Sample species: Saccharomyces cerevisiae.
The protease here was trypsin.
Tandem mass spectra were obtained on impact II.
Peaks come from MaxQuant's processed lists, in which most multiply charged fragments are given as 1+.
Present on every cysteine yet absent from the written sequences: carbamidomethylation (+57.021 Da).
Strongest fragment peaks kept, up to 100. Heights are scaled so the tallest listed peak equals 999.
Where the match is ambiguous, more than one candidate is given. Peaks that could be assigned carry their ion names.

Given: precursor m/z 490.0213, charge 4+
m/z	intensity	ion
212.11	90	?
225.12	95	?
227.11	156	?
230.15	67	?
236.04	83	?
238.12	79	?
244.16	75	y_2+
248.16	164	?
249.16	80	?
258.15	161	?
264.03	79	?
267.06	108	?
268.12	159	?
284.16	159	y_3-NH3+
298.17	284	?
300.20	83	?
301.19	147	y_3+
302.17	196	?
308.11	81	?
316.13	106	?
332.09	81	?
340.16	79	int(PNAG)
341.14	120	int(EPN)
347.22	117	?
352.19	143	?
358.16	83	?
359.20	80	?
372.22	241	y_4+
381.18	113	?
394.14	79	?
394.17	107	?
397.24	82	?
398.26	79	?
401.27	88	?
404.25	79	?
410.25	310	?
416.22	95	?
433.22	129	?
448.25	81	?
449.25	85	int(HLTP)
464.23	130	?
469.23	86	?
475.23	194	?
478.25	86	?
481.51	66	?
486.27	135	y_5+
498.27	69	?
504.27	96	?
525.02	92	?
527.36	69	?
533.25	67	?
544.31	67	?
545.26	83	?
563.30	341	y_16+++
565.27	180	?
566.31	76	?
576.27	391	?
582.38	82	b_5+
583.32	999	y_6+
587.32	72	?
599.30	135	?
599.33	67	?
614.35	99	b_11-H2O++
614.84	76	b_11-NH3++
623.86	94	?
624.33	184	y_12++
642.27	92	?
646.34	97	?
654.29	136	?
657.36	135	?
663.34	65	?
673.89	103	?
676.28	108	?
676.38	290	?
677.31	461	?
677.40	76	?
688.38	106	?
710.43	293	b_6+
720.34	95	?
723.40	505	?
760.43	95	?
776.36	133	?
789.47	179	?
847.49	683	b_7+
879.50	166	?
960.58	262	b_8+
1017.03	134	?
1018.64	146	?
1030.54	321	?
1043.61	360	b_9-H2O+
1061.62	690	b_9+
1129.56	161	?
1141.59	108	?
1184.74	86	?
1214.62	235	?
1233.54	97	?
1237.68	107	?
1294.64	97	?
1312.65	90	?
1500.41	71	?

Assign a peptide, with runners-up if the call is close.
  IRLQAQHLTPSEPNAGPK	99%

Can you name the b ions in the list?
b5, b6, b7, b8 and b9.

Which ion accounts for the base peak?
The ion at m/z 583.32 is y_6+, corresponding to the last 6 residues (PNAGPK), charge 1+.